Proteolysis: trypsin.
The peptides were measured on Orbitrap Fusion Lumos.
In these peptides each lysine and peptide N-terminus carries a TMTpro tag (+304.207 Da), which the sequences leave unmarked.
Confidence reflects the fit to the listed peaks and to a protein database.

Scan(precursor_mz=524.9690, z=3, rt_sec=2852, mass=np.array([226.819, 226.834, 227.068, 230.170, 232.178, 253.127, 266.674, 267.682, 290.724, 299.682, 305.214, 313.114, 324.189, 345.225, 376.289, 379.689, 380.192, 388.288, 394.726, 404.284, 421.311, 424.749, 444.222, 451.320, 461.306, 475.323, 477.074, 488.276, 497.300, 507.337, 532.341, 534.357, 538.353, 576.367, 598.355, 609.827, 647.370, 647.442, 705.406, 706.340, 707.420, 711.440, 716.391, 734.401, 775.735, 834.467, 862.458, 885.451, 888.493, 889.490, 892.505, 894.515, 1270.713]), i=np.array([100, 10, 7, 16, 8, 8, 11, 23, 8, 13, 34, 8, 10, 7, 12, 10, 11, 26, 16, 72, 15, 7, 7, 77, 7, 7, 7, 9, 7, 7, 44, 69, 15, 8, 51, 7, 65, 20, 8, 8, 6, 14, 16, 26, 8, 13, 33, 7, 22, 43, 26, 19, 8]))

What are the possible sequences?
VQDSQLM[+15.9949]K
Confidence in the match: 99%
Alternatives: none in contention

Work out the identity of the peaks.
267.682  y2-CH4SO++
299.682  y2++
305.214  tag ion
376.289  a1
404.284  b1
451.320  y1
532.341  b2
534.357  y2-CH4SO
598.355  y2
647.370  b3
647.442  y3-CH4SO
711.440  y3
716.391  b4-H2O
734.401  b4
834.467  a5
862.458  b5

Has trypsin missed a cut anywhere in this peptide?
There are none.

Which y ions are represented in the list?
y1, y2 and y3.

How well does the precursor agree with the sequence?
The computed m/z is 524.9686; the error is therefore +0.9 ppm.